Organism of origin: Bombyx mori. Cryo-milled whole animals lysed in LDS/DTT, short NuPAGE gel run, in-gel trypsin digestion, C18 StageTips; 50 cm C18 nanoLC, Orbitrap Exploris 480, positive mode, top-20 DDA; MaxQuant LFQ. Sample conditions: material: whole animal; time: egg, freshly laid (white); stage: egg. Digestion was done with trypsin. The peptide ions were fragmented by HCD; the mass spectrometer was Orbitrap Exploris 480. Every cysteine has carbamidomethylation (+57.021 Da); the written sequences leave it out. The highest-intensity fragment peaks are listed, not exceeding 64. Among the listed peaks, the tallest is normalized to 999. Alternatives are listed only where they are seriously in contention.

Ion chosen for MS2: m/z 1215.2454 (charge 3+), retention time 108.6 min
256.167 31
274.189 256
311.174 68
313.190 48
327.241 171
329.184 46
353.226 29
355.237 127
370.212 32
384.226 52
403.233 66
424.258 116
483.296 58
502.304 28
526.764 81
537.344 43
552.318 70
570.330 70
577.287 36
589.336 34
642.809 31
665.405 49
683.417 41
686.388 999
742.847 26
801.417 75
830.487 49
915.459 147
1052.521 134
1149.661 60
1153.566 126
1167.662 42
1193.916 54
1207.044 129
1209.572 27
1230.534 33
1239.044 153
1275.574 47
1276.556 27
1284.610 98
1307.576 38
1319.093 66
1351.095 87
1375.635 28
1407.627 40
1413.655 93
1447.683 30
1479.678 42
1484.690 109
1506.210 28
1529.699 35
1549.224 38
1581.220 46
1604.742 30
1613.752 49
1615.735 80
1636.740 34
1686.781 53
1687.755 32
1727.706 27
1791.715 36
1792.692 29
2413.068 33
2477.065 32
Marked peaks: {"256.167": "int(AAI)", "274.189": "y2", "311.174": "int(IQS-H2O)", "313.190": "int(AIQ)", "327.241": "a4", "329.184": "int(IQS)", "355.237": "b4", "384.226": "int(AAIQ)", "403.233": "y3", "483.296": "b5", "502.304": "y4", "526.764": "y9²⁺", "552.318": "b6-H2O", "570.330": "b6", "577.287": "y10²⁺", "589.336": "y5", "642.809": "y11²⁺", "665.405": "b7-H2O", "683.417": "b7", "686.388": "y6", "742.847": "y13²⁺", "801.417": "y7", "830.487": "b8", "915.459": "y8", "1052.521": "y9", "1149.661": "b11-H2O", "1153.566": "y10", "1167.662": "b11", "1193.916": "p-CH4SO³⁺", "1207.044": "y22-CH4SO²⁺", "1209.572": "p-NH3³⁺", "1230.534": "y22-NH3²⁺", "1239.044": "y22²⁺", "1275.574": "y23-CH4SO²⁺", "1284.610": "y11", "1307.576": "y23²⁺", "1319.093": "y24-CH4SO²⁺", "1351.095": "y24²⁺", "1375.635": "y25-CH4SO²⁺", "1407.627": "y25²⁺", "1413.655": "y12", "1479.678": "b27²⁺", "1484.690": "y13", "1549.224": "y28-CH4SO²⁺", "1581.220": "y28²⁺", "1615.735": "y14", "1636.740": "y29-NH3²⁺", "1686.781": "y15", "2413.068": "y22-CH4SO", "2477.065": "y22"}
Assignment: VAAIQSIFISHPTGEM(ox)MQAMAEMTHNDPSVEVR, probability 55% / VAAIQSIFISHPTGEMM(ox)QAMAEMTHNDPSVEVR, probability 45%